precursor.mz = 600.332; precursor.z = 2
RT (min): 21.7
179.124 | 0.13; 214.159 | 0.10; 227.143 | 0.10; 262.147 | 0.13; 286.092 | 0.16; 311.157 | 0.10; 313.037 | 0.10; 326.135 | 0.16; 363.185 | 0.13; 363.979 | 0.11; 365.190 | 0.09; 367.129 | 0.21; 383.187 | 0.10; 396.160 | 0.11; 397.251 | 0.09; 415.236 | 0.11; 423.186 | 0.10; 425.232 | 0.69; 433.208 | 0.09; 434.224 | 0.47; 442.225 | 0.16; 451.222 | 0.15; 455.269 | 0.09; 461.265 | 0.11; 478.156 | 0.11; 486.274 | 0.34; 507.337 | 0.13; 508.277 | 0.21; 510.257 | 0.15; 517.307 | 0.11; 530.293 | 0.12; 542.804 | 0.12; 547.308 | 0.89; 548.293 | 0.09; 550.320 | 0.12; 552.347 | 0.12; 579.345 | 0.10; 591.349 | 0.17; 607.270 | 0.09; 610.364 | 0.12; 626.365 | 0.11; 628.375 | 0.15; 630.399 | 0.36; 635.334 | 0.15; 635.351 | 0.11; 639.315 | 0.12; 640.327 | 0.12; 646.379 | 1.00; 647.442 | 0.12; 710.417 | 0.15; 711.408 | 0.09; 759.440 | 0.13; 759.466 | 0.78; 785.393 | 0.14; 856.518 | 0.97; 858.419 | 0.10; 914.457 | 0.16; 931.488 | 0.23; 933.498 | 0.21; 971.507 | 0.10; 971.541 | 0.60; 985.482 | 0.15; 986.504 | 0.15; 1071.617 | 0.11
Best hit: EVDPIVLADTK
Certainty: very high, 99%
Lower-ranked matches: none close
Modified residues: none
Molecular formula: C53H90N12O19
Theoretical neutral mass: 1198.6445 Da
Matched intensity: 44%
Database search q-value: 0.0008
Protein: M1-family alanyl aminopeptidase, putative (PBANKA_1410300, A0A509ATR4)
Precursor neutral mass: 1198.649 Da
Peak assignments:
179.124 | 0.13 [unknown]; 214.159 | 0.10 [unknown]; 227.143 | 0.10 [unknown]; 262.147 | 0.13 [unknown]; 286.092 | 0.16 [unknown]; 311.157 | 0.10 [unknown]; 313.037 | 0.10 [unknown]; 326.135 | 0.16 [b3-H2O]; 363.185 | 0.13 [y3]; 363.979 | 0.11 [unknown]; 365.190 | 0.09 [unknown]; 367.129 | 0.21 [unknown]; 383.187 | 0.10 [unknown]; 396.160 | 0.11 [unknown]; 397.251 | 0.09 [unknown]; 415.236 | 0.11 [unknown]; 423.186 | 0.10 [b4-H2O]; 425.232 | 0.69 [unknown]; 433.208 | 0.09 [unknown]; 434.224 | 0.47 [y4]; 442.225 | 0.16 [unknown]; 451.222 | 0.15 [unknown]; 455.269 | 0.09 [unknown]; 461.265 | 0.11 [unknown]; 478.156 | 0.11 [unknown]; 486.274 | 0.34 [y9++]; 507.337 | 0.13 [unknown]; 508.277 | 0.21 [unknown]; 510.257 | 0.15 [unknown]; 517.307 | 0.11 [unknown]; 530.293 | 0.12 [unknown]; 542.804 | 0.12 [unknown]; 547.308 | 0.89 [y5]; 548.293 | 0.09 [unknown]; 550.320 | 0.12 [unknown]; 552.347 | 0.12 [unknown]; 579.345 | 0.10 [unknown]; 591.349 | 0.17 [unknown]; 607.270 | 0.09 [unknown]; 610.364 | 0.12 [unknown]; 626.365 | 0.11 [unknown]; 628.375 | 0.15 [y6-H2O]; 630.399 | 0.36 [unknown]; 635.334 | 0.15 [b6-H2O]; 635.351 | 0.11 [unknown]; 639.315 | 0.12 [unknown]; 640.327 | 0.12 [unknown]; 646.379 | 1.00 [y6]; 647.442 | 0.12 [unknown]; 710.417 | 0.15 [unknown]; 711.408 | 0.09 [unknown]; 759.440 | 0.13 [unknown]; 759.466 | 0.78 [y7]; 785.393 | 0.14 [unknown]; 856.518 | 0.97 [y8]; 858.419 | 0.10 [unknown]; 914.457 | 0.16 [unknown]; 931.488 | 0.23 [unknown]; 933.498 | 0.21 [unknown]; 971.507 | 0.10 [unknown]; 971.541 | 0.60 [y9]; 985.482 | 0.15 [unknown]; 986.504 | 0.15 [unknown]; 1071.617 | 0.11 [unknown]

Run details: Cleavage enzyme: trypsin. The peptides were measured on timsTOF Pro.